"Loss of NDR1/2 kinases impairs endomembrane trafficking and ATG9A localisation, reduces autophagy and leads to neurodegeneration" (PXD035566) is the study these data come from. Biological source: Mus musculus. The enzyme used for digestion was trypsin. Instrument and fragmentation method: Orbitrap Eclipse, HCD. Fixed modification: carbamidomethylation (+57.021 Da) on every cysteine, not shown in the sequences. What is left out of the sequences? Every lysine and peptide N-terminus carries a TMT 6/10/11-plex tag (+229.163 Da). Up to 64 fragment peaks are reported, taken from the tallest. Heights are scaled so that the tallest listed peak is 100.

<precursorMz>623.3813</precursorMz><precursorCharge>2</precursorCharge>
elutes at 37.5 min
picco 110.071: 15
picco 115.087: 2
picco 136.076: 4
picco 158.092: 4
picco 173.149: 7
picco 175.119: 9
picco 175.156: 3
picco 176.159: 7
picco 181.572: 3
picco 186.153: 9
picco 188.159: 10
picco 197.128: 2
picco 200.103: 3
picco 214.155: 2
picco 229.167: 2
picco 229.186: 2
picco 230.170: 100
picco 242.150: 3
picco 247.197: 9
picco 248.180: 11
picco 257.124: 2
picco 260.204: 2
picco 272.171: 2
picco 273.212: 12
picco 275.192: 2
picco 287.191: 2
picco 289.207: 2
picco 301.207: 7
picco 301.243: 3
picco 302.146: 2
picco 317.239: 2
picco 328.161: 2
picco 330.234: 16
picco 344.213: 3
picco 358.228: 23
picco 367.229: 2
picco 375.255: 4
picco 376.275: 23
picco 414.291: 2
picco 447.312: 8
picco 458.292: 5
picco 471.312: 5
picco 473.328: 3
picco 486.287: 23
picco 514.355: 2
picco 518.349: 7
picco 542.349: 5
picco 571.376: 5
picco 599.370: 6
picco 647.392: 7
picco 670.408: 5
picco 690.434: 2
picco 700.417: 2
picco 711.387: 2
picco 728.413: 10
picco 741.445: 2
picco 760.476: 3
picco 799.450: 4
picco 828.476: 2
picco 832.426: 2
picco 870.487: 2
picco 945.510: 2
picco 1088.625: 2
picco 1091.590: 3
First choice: QQIEAAK (high, 99%)
Modified residues: only the fixed ones | Calculated mass: 1244.7494 Da | Precursor error: -1.1 ppm | Explained intensity: 56% | Backbone bonds with an ion: 6 of 6 | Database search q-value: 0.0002 | Species: Mus musculus | Residues whose order the peaks leave open: none
Peak identities: 230.170 tag ion | 330.234 a1 | 358.228 b1 | 376.275 y1 | 447.312 y2 | 458.292 a2 | 486.287 b2 | 518.349 y3 | 571.376 a3 | 599.370 b3 | 647.392 y4 | 700.417 a4 | 711.387 b4-NH3 | 728.413 b4 | 760.476 y5 | 799.450 b5 | 870.487 b6